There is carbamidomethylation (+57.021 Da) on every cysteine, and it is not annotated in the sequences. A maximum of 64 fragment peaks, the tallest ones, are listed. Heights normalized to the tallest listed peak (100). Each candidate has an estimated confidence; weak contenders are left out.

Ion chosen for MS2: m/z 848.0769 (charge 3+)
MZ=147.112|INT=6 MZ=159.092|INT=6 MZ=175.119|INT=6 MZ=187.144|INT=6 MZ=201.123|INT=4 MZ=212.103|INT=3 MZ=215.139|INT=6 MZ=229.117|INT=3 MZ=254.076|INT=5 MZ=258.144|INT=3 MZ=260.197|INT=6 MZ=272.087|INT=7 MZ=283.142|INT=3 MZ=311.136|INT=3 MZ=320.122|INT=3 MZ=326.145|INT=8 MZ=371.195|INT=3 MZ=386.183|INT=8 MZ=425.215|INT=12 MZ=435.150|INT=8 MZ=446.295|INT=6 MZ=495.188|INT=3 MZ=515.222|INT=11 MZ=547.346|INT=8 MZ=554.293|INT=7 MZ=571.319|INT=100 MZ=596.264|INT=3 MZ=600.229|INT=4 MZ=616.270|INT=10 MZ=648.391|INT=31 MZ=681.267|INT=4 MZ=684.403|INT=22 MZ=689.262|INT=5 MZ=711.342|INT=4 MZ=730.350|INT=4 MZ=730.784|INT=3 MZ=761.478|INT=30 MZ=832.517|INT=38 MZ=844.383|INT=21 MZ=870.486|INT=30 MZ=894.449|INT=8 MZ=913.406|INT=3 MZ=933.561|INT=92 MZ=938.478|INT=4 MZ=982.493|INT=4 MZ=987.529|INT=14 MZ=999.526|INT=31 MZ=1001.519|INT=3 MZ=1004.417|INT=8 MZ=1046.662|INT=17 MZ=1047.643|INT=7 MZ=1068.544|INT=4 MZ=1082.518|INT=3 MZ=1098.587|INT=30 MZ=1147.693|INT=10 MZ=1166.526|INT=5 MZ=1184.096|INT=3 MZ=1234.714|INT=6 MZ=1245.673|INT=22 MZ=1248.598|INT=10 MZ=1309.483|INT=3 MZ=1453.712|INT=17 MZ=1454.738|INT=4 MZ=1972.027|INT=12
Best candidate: TFHETLDCCGSSTLTALTTSVLK
P(correct): 0.99
Mass error: -0.1 ppm | Intensity explained: 41% | Bonds covered: 15 of 22 | Source protein: CD81 antigen (CD81, P60033) | Order not shown by the fragments: T1-H3, L6-D7, C9-S11, T13-L14, S20-V21
What each peak is: y9 (933.561); y8 (832.517); y6 (648.391); y7 (761.478); b7 (844.383); b4 (515.222); y11 (1147.693); b5 (616.270); b3 (386.183); y5 (547.346); b8 (1004.417); y4-NH3²⁺ (215.139); y1 (147.112); y12 (1234.714); y4 (446.295); y2 (260.197); b12-H2O²⁺ (689.262); b6-H2O (711.342); int. LD-CO (201.123); int. LD (229.117)

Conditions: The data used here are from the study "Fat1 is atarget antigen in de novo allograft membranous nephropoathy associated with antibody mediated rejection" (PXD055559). The sample originates from Homo sapiens. Conditions of this sample: material: kidney allograft glomeruli (laser-microdissected, FFPE). The protease here was trypsin. The mass spectrometer used for acquisition was Q Exactive.